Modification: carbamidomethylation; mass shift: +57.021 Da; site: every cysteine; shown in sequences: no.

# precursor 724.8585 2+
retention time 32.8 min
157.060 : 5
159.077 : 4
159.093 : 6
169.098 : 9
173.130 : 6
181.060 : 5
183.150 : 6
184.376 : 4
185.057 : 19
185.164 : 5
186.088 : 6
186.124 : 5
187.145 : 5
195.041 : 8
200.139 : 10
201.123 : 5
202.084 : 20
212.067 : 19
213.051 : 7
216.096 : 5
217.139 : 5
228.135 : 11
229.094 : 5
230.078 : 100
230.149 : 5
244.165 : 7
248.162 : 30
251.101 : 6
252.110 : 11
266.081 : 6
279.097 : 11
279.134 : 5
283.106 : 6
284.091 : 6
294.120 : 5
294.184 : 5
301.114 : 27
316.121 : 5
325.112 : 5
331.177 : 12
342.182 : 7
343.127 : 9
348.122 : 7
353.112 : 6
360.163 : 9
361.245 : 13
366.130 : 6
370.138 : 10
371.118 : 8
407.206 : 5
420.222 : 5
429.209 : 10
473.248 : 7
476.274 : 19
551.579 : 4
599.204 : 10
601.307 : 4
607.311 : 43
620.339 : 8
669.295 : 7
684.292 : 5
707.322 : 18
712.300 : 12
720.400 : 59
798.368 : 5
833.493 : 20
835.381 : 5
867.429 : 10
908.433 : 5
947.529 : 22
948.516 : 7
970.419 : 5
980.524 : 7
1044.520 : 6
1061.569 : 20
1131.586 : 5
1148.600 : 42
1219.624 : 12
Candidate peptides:
  DNASNNIIMDITK	99%
Modified residues: none
Elemental formula: C59H101N17O23S
Precursor error: +3.3 ppm
Share of listed intensity explained: 64%
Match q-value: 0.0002
Neutral mass: 1447.702 Da
Order taken from the database: D1-N2, T12-K13
Peak identities: 159.077 = internal-AS; 186.088 = internal-NA; 200.139 = internal-NI-CO; 202.084 = a2; 212.067 = b2-H2O; 213.051 = b2-NH3; 228.135 = internal-NI; 229.094 = internal-NN; 230.078 = b2; 230.149 = y2-H2O; 248.162 = y2; 283.106 = b3-H2O; 284.091 = b3-NH3; 301.114 = b3; 361.245 = y3; 370.138 = b4-H2O; 371.118 = b4-NH3; 429.209 = internal-SNNI; 473.248 = internal-IIMD; 476.274 = y4; 599.204 = b6-NH3; 601.307 = y11-H2O 2+; 607.311 = y5; 712.300 = b7-NH3; 720.400 = y6; 833.493 = y7; 947.529 = y8; 1061.569 = y9; 1131.586 = y10-NH3; 1148.600 = y10; 1219.624 = y11

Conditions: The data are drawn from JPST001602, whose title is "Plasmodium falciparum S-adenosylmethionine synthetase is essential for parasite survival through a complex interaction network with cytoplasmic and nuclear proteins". Digestion: trypsin. MS/MS fragmentation: HCD.